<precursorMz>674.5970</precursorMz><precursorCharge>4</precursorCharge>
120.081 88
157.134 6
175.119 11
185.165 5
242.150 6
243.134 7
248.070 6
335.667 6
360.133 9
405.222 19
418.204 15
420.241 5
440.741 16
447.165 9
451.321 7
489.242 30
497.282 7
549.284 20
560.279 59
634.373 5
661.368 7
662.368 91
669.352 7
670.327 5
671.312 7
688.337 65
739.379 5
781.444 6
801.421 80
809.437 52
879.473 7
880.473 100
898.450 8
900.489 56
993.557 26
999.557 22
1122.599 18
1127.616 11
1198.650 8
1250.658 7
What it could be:
#1 (tmtpro)-DELFALEQSC(cam)AQVVLQAANER (very high, 99%)
Modifications: a TMTpro tag on the N-terminus and carbamidomethylation on C10 | Molecular formula: C109[13C]7H188N30[15N]2O39S | Error: -0.7 ppm | Explained intensity: 90% | Cleavages seen: 18 of 20 | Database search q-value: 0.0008 | From protein: Fascin (Fscn1, Q61553) | Taxon: Mus musculus
Annotation: 175.119 y1; 418.204 y3; 489.242 y4; 560.279 y5; 688.337 y6; 801.421 y7; 900.489 y8; 999.557 y9; 1127.616 y10; 1198.650 y11; 420.241 b1; 549.284 b2; 662.368 b3; 809.437 b4; 880.473 b5; 993.557 b6; 1122.599 b7; 1250.658 b8; 670.327 y6-H2O; 671.312 y6-NH3; 335.667 y6-H2O++; 634.373 a3; 781.444 a4; 242.150 int(LQ); 243.134 int(EL); 248.070 int(SC(cam)); 360.133 int(C(cam)AQ); 447.165 int(QSC(cam)A); 120.081 F immonium

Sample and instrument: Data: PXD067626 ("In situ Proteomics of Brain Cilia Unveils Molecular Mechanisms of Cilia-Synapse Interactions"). The analysed material came from Mus musculus. Conditions of this sample: extract: streptavidin-enriched biotinylated proteins. Digest: trypsin. The peptide ions were fragmented by HCD.